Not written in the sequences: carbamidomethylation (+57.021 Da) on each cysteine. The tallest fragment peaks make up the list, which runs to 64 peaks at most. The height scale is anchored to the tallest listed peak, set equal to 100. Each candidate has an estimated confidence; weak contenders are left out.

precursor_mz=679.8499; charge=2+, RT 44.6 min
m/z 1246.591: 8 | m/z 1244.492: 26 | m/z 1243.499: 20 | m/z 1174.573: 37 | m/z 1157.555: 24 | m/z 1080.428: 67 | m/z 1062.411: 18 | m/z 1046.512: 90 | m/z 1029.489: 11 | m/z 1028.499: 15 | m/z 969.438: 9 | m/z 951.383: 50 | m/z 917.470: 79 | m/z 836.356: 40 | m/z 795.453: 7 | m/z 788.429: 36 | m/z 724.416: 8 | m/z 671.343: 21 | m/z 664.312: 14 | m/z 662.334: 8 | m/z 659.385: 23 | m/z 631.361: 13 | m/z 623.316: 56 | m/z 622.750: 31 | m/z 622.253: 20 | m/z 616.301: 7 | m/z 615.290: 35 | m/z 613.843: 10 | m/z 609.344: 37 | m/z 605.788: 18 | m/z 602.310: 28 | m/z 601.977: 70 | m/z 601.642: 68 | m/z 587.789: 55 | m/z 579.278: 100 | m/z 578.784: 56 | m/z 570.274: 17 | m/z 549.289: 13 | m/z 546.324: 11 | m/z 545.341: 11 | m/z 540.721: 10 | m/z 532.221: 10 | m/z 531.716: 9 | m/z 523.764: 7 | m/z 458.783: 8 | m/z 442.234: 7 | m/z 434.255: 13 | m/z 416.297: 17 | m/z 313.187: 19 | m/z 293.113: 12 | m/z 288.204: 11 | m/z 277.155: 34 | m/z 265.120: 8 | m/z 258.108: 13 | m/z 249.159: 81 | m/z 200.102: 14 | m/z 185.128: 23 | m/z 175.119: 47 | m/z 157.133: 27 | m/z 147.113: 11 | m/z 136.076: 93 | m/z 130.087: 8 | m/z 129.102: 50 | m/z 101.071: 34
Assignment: LAQEEENEKLR (0.99)
Modified residues: none; Chemical formula: C56H95N17O22; Monoisotopic mass: 1357.6838 Da; Cleavages seen: 9 of 10; Observed mass: 1357.685 Da
Peak annotations: 579.278 is y(9)-NH3 2+, 1046.512 is y(8), 917.470 is y(7), 578.784 is y(9)-H2O 2+, 587.789 is y(9) 2+, 175.119 is y(1), 1174.573 is y(9), 788.429 is y(6), 101.071 is immonium Q, 157.133 is a(2), 1157.555 is y(9)-NH3, 659.385 is y(5), 185.128 is b(2), 671.343 is parent-NH3 2+, 313.187 is b(3), 416.297 is y(3), 1028.499 is y(8)-H2O, 200.102 is internal AQ, 258.108 is internal QE, 288.204 is y(2), 1029.489 is y(8)-NH3, 545.341 is y(4), 442.234 is b(4), 523.764 is y(8) 2+

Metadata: The sample material stems from Homo sapiens. Experimental condition: strain: HCC1937; material: cells; extract: HLA class I bound peptides (immunoprecipitation); method: Q Exactive. Fragmentation method: HCD.